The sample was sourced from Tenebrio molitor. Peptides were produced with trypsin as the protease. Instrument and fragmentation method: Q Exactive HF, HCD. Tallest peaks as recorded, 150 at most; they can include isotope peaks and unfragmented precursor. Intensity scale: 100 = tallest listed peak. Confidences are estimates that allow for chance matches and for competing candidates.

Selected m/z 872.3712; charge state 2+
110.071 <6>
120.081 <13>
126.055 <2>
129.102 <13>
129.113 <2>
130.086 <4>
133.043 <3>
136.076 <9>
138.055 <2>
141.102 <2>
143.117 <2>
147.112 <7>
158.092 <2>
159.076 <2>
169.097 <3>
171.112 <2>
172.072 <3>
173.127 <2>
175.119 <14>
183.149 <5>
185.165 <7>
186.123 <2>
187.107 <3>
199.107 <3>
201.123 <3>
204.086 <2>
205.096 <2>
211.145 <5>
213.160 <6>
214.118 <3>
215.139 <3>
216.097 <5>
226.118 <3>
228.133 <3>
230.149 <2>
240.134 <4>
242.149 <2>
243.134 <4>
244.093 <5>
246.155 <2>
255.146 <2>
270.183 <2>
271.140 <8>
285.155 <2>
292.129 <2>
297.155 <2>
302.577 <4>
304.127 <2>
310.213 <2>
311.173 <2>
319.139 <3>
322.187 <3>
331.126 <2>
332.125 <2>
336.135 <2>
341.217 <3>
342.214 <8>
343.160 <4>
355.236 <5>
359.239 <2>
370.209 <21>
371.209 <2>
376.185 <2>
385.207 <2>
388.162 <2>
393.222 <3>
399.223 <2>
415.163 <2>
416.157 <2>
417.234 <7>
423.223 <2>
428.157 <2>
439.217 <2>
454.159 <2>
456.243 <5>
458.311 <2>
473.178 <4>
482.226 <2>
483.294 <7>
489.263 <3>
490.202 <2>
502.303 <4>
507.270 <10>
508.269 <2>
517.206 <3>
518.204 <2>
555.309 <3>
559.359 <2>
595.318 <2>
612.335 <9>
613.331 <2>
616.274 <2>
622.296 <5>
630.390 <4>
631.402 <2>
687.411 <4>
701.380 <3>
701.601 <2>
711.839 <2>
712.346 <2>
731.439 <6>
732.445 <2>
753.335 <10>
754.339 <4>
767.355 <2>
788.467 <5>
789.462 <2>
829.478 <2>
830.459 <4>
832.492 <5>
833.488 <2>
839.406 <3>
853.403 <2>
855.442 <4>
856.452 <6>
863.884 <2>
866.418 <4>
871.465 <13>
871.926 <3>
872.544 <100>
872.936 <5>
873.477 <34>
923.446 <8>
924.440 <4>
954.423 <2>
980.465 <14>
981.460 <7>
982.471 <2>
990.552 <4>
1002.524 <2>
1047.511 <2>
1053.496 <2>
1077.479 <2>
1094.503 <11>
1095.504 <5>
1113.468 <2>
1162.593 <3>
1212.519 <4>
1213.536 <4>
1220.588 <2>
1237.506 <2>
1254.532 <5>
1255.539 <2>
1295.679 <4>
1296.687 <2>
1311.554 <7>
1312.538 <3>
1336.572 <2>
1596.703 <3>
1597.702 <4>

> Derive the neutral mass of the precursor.
The m/z less the proton mass (1.00728), all multiplied by 2, is 1742.728 Da.

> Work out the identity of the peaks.
120.081 → imm(F)
129.113 → imm(R)
133.043 → imm(C(cam))
158.092 → y1-NH3
175.119 → y1
205.096 → b2
228.133 → internal GGL
319.139 → b3
322.187 → y2
393.222 → y3
416.157 → b4-NH3
473.178 → b5-NH3
482.226 → y9-NH3++
490.202 → b5
507.270 → y4
508.269 → y4 M+1
622.296 → y5
753.335 → y6
754.339 → y6 M+1
866.418 → y7
923.446 → y8
980.465 → y9
981.460 → y9 M+1
982.471 → y9 M+2
1077.479 → y10-NH3
1094.503 → y10
1095.504 → y10 M+1
1237.506 → y11-NH3
1254.532 → y11
1255.539 → y11 M+1
1311.554 → y12

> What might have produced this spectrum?
1) FGNNGC(cam)NGGLMDNAFR (0.99)

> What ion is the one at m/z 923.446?
The peak at m/z 923.446 is the ion y8, which here means the last 8 residues (GLMDNAFR), charge 1+.